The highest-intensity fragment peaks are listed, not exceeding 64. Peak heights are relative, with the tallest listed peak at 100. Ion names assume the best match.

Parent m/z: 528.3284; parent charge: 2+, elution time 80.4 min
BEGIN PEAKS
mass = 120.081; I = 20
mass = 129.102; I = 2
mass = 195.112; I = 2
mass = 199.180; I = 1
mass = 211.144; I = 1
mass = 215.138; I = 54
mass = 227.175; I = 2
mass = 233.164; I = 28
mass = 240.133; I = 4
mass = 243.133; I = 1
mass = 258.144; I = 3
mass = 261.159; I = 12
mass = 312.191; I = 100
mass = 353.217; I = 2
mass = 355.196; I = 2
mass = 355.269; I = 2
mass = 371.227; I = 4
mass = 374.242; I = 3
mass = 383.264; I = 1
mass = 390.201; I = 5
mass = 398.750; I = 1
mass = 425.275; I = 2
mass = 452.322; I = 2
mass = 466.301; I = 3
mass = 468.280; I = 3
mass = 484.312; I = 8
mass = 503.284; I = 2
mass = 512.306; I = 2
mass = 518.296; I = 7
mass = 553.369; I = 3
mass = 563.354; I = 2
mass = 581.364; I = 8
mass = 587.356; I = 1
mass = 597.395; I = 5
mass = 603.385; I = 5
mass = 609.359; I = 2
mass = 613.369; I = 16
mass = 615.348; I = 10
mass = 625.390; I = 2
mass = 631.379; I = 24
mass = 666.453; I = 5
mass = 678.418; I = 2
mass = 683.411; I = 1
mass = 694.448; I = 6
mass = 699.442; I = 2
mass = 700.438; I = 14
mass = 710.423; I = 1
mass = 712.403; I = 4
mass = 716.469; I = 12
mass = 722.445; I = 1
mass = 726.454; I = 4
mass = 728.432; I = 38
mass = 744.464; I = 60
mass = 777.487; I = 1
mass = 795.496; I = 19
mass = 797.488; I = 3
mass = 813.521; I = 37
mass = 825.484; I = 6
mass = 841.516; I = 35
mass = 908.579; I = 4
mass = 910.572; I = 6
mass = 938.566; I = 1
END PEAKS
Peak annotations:
215.138: y2 +PV
312.191: y3 +P
425.275: y4 +L
666.453: y6 +KL
795.496: y7 +E
908.579: y8 +L
261.159: b2 +FL
390.201: b3 +E
518.296: b4 +K
631.379: b5 +L
744.464: b6 +L
841.516: b7 +P
938.566: b8 +P
777.487: y7-H2O
613.369: b5-H2O
726.454: b6-H2O
233.164: a2
603.385: a5
716.469: a6
813.521: a7
910.572: a8
195.112: internal PP
199.180: internal LL-CO
211.144: internal LP
227.175: internal LL
240.133: internal EK-H2O
243.133: internal LE
258.144: internal EK
353.217: internal LEK-H2O
355.269: internal KLL
371.227: internal LEK
452.322: internal KLLP
484.312: internal LEKL
120.081: imm F
Suggested sequence: FLEKLLPPV
How sure: almost certain, 99%
Modified residues: none
Theoretical neutral mass: 1054.6427 Da
Precursor mass error: -0.4 ppm
Explained intensity: 79%
Bond coverage: 8 of 8
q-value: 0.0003
Protein match: Acyl-protein thioesterase 2 (LYPLA2, O95372)
Position in protein: 223-231
Observed mass: 1054.642 Da
Order taken from the database: none

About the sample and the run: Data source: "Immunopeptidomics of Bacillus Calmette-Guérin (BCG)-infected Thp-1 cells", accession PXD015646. Recorded for this sample: organism: Homo sapiens infected with Mycobacterium bovis BCG; strain: THP-1; material: macrophage-like cells (PMA-differentiated); treatment: infection with BCG-GFP; extract: HLA class I-bound peptides (W6/32 immunoprecipitation); fraction: pooled odd HPLC fractions. The analysis was done without digesting the sample with a protease. MS instrument: Orbitrap Fusion Lumos.